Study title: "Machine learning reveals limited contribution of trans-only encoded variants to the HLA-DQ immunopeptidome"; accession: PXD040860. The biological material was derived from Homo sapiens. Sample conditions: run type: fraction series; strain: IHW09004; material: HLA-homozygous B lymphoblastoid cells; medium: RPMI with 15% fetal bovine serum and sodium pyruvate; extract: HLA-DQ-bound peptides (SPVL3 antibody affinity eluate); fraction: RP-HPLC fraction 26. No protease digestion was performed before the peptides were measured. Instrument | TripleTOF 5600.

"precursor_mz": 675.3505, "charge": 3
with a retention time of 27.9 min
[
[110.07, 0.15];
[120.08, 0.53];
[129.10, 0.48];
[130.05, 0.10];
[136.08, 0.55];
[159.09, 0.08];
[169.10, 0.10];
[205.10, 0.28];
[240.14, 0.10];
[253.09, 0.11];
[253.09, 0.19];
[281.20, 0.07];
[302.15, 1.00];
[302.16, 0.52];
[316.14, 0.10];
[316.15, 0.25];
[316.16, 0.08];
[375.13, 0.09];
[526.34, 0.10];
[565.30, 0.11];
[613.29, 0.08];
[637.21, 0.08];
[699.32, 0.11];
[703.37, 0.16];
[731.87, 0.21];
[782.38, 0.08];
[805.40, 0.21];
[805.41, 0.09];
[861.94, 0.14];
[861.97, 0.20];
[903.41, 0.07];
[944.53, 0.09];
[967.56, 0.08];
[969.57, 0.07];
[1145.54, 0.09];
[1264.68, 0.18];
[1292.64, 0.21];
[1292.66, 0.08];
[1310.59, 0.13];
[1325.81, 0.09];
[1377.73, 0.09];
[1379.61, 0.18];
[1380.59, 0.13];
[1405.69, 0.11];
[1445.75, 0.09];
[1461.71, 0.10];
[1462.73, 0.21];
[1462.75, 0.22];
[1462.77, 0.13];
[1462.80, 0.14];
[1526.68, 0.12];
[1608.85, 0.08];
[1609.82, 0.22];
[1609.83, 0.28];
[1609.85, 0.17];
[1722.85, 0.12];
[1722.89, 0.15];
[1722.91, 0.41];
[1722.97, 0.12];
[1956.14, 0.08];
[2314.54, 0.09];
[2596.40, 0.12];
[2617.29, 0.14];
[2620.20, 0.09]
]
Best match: RKLQHYTDSYLGFLPW
Posterior probability: 0.99
Not ruled out: nothing close
Calculated monoisotopic mass: 2023.0316 Da | Precursor error: -0.9 ppm | Explained intensity: 44% | Cleavages seen: 8 of 15 | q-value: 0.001 | Taxon: Homo sapiens | Measured neutral mass: 2023.030 Da | Stretches of unproven order: R1-Q4, H5-S9
Fragment annotation:
[
[110.07, 0.15] imm H;
[120.08, 0.53] imm F;
[129.10, 0.48] n/a;
[130.05, 0.10] n/a;
[136.08, 0.55] imm Y;
[159.09, 0.08] imm W;
[169.10, 0.10] n/a;
[205.10, 0.28] y1;
[240.14, 0.10] n/a;
[253.09, 0.11] n/a;
[253.09, 0.19] n/a;
[281.20, 0.07] n/a;
[302.15, 1.00] y2;
[302.16, 0.52] n/a;
[316.14, 0.10] n/a;
[316.15, 0.25] n/a;
[316.16, 0.08] n/a;
[375.13, 0.09] n/a;
[526.34, 0.10] b4;
[565.30, 0.11] b9(2+);
[613.29, 0.08] n/a;
[637.21, 0.08] n/a;
[699.32, 0.11] n/a;
[703.37, 0.16] b11(2+);
[731.87, 0.21] b12(2+);
[782.38, 0.08] n/a;
[805.40, 0.21] y13-17(2+);
[805.41, 0.09] b13(2+);
[861.94, 0.14] b14(2+);
[861.97, 0.20] n/a;
[903.41, 0.07] n/a;
[944.53, 0.09] n/a;
[967.56, 0.08] n/a;
[969.57, 0.07] n/a;
[1145.54, 0.09] n/a;
[1264.68, 0.18] n/a;
[1292.64, 0.21] b10;
[1292.66, 0.08] n/a;
[1310.59, 0.13] n/a;
[1325.81, 0.09] n/a;
[1377.73, 0.09] a11;
[1379.61, 0.18] n/a;
[1380.59, 0.13] n/a;
[1405.69, 0.11] b11;
[1445.75, 0.09] b12-17;
[1461.71, 0.10] n/a;
[1462.73, 0.21] n/a;
[1462.75, 0.22] b12;
[1462.77, 0.13] n/a;
[1462.80, 0.14] n/a;
[1526.68, 0.12] n/a;
[1608.85, 0.08] n/a;
[1609.82, 0.22] b13;
[1609.83, 0.28] n/a;
[1609.85, 0.17] n/a;
[1722.85, 0.12] y14-17;
[1722.89, 0.15] b14;
[1722.91, 0.41] n/a;
[1722.97, 0.12] n/a;
[1956.14, 0.08] n/a;
[2314.54, 0.09] n/a;
[2596.40, 0.12] n/a;
[2617.29, 0.14] n/a;
[2620.20, 0.09] n/a
]